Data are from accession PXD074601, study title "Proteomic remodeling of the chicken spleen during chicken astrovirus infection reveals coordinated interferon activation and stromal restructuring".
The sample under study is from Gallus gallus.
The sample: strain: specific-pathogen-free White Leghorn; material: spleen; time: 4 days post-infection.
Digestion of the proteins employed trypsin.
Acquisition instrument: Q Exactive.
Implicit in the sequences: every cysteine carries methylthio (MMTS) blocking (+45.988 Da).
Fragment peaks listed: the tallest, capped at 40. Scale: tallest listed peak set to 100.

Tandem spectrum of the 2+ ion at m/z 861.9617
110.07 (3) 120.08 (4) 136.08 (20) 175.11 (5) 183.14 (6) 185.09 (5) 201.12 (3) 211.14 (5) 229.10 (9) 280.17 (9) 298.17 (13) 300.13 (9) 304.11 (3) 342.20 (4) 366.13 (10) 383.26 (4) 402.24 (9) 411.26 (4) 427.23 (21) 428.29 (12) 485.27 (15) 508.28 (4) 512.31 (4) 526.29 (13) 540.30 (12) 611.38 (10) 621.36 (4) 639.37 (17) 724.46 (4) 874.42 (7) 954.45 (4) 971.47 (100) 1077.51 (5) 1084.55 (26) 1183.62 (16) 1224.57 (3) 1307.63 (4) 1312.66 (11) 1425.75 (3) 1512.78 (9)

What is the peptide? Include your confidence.
LPSLEVLPGGGWDNLR (near certain)

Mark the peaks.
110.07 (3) [?] 120.08 (4) [?] 136.08 (20) [?] 175.11 (5) [?] 183.14 (6) [?] 185.09 (5) [internal-PS] 201.12 (3) [?] 211.14 (5) [b2] 229.10 (9) [?] 280.17 (9) [b3-H2O] 298.17 (13) [b3] 300.13 (9) [?] 304.11 (3) [?] 342.20 (4) [internal-LEV] 366.13 (10) [?] 383.26 (4) [a4] 402.24 (9) [y3] 411.26 (4) [b4] 427.23 (21) [?] 428.29 (12) [?] 485.27 (15) [?] 508.28 (4) [?] 512.31 (4) [a5] 526.29 (13) [internal-PSLEV] 540.30 (12) [b5] 611.38 (10) [a6] 621.36 (4) [b6-H2O] 639.37 (17) [b6] 724.46 (4) [?] 874.42 (7) [y8] 954.45 (4) [y9-NH3] 971.47 (100) [y9] 1077.51 (5) [?] 1084.55 (26) [y10] 1183.62 (16) [y11] 1224.57 (3) [?] 1307.63 (4) [?] 1312.66 (11) [y12] 1425.75 (3) [y13] 1512.78 (9) [y14]

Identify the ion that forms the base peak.
At m/z 971.47: y9, corresponding to the last 9 residues (PGGGWDNLR), charge 1+.

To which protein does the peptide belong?
Macrophage-expressed gene 1 protein (MPEG1, A0A8V1A5A2), residues 42 to 57.

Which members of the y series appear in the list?
y3, y8, y9, y10, y11, y12, y13 and y14.